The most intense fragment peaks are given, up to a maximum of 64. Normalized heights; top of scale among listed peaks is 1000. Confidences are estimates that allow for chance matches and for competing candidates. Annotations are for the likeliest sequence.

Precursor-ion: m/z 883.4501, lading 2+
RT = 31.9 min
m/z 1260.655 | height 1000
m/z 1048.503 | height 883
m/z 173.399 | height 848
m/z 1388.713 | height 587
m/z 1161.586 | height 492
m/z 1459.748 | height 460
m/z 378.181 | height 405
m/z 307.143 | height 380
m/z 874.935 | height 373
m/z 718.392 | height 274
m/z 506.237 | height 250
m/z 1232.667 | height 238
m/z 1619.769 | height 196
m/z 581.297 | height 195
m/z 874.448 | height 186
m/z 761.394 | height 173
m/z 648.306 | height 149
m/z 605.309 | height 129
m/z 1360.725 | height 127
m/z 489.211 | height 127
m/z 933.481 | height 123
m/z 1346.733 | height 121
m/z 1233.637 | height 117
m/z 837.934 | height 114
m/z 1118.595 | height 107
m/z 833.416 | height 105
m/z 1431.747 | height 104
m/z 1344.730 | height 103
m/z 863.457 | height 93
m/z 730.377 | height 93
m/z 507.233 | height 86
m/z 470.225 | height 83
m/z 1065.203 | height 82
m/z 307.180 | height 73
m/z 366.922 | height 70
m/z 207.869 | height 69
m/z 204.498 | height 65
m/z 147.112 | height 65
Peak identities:
y1 147.112
y2 307.143
y3 378.181
y4-NH3 489.211
y4 506.237
b10²⁺ 581.297
y5 605.309
b5 648.306
y6 718.392
b13²⁺ 730.377
b6 761.394
y7 833.416
precursor-H2O²⁺ 874.448
precursor-NH3²⁺ 874.935
b8 933.481
b9 1048.503
y10 1118.595
b10 1161.586
a11 1232.667
b11 1260.655
a12 1360.725
b12 1388.713
a13 1431.747
b13 1459.748
b14 1619.769
Peptide matches: {"SRFQELTADLVQAC(+57.02)K": "99%"}
Chemical formula: C75H124N22O25S
Calculated monoisotopic mass: 1764.8829 Da
Error: +1.6 ppm
Intensity explained: 79%
Bond coverage: 9 of 14
Protein's organism: Ferrimicrobium acidiphilum
Measured neutral mass: 1764.886 Da
Order not shown by the fragments: S1-E5, T7-A8

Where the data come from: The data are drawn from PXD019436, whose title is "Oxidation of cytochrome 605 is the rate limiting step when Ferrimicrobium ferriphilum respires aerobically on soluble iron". The sample was obtained from Ferrimicrobium acidiphilum DSM 19497. Recorded for this sample: run type: fraction series; strain: DSM 19497; material: cells; fraction: basic reverse phase fraction 11. The proteins were cleaved with trypsin. Spectra were recorded on Orbitrap Fusion using HCD fragmentation.